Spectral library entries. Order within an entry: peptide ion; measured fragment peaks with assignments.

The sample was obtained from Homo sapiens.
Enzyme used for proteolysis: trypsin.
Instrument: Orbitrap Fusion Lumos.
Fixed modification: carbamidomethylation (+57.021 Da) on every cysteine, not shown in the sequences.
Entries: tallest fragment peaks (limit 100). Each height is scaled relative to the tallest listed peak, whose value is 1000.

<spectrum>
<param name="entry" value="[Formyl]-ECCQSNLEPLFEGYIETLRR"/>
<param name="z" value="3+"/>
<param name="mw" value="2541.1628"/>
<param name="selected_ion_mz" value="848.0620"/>
<masses>120.081 133.043 136.076 157.061 158.045 159.092 175.071 175.119 178.064 183.149 202.082 209.056 211.144 216.098 226.082 227.066 244.093 272.070 278.077 289.096 290.080 296.087 300.065 315.166 317.091 318.075 321.069 335.102 341.091 358.117 369.086 376.129 387.097 432.099 449.127 460.095 477.121 478.104 487.254 495.131 497.147 504.285 515.156 545.352 568.806 588.154 606.164 642.341 675.186 693.197 699.385 731.029 736.700 738.897 747.409 770.453 786.410 789.228 792.429 802.925 803.426 811.930 816.924 830.711 836.386 842.059 868.473 873.460 902.312 908.468 916.982 920.324 925.494 930.972 951.491 951.993 960.006 960.500 969.010 974.494 976.547 990.537 1007.568 1015.520 1016.018 1024.034 1024.529 1033.039 1050.032 1050.530 1095.535 1096.037 1104.048 1104.542 1113.055 1119.571 1165.591 1319.696 1476.782 1493.807</masses>
<heights>25 197 19 28 87 28 156 111 69 27 26 38 25 25 36 36 72 49 51 172 25 143 193 23 118 272 28 130 34 23 51 26 147 32 31 49 45 56 31 24 31 114 25 41 52 123 32 80 46 82 22 23 39 56 963 20 29 27 27 115 137 435 27 21 55 60 392 27 23 31 70 104 481 23 24 31 45 155 1000 19 19 29 60 56 84 66 287 293 39 55 29 56 21 77 216 26 21 23 42 29</heights>
<annotation>"imm(F)" "imm(C(cam))" "imm(Y)" "" "b1" "" "" "y1" "" "int PL-CO" "int SN" "" "int PL" "int QS" "" "" "" "" "" "int CQ" "a2" "" "b2-H2O" "int SNL" "" "b2" "int CC" "" "" "int CQS-H2O" "" "int CQS" "" "" "int CCQ" "b3-H2O" "" "b3" "int EPLF" "" "" "y8²⁺" "" "y4" "y9²⁺" "b4-H2O" "b4" "y10²⁺" "b5-H2O" "b5" "" "" "" "y12-NH3²⁺" "y12²⁺" "y6-NH3" "" "b6-H2O" "" "y13-H2O²⁺" "y13-H2O²⁺ 13C" "y13²⁺" "" "" "" "precursor-H2O³⁺" "y14²⁺" "" "b7-H2O" "" "y15-NH3²⁺" "b7" "y15²⁺" "" "" "" "y16-H2O²⁺" "y16-NH3²⁺" "y16²⁺" "" "" "y8-NH3" "y8" "" "" "y17-H2O²⁺" "y17-NH3²⁺" "y17²⁺" "" "" "" "" "y18-H2O²⁺" "y18-NH3²⁺" "y18²⁺" "y9-NH3" "" "" "y12-NH3" "y12"</annotation>
</spectrum>
Confidence: 0.85